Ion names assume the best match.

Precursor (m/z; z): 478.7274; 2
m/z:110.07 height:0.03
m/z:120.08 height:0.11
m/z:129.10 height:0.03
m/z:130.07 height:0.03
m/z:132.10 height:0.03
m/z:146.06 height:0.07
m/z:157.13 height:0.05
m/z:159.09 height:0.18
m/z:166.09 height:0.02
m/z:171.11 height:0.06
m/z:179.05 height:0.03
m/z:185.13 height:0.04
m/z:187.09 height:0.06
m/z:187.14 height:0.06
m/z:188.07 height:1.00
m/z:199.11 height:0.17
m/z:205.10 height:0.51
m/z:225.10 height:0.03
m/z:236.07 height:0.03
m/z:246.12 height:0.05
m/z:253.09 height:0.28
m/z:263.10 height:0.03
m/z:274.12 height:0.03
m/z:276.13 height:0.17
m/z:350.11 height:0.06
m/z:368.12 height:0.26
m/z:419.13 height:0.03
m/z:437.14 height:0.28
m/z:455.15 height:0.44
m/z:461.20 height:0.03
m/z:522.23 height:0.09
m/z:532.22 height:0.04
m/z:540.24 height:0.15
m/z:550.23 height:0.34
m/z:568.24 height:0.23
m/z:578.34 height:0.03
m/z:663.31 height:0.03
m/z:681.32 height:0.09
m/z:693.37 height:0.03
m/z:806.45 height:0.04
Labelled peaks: y1+ +W at 205.10; y2+ +A at 276.13; b2+ +DH at 253.09; b3+ +D at 368.12; b4+ +S at 455.15; b5+ +I at 568.24; b6+ +I at 681.32; y1-H2O+ at 187.09; b3-H2O+ at 350.11; b4-H2O+ at 437.14; b5-H2O+ at 550.23; b6-H2O+ at 663.31; a2+ at 225.10; a5+ at 540.24; int(IA-CO) at 157.13; int(IA) at 185.13; immonium H at 110.07; immonium W at 159.09
Sequence: DHDSIIAW
ID confidence: 99%
PTMs: none
Chemical formula: C43H61N11O14
Calculated mass: 955.4399 Da
Mass error: +0.3 ppm
Cleavages seen: 6 of 7
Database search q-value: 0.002
Specificity: one end was not made by the enzyme

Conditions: The specimen is from Caenorhabditis elegans. Recorded for this sample: strain: syp-4::ha(ie29); gfp::cosa-1(meIs8); genotype: HA-tagged SYP-4, GFP-tagged COSA-1; material: meiotic nuclei from germline; time: young adult (48 hours after L1); medium: peptone-enriched nematode growth medium with E. coli OP50; treatment: bait: anti-HA antibody (SYP-4::HA); extract: anti-HA immunoprecipitation, in-gel digestion. The digestion used chymotrypsin.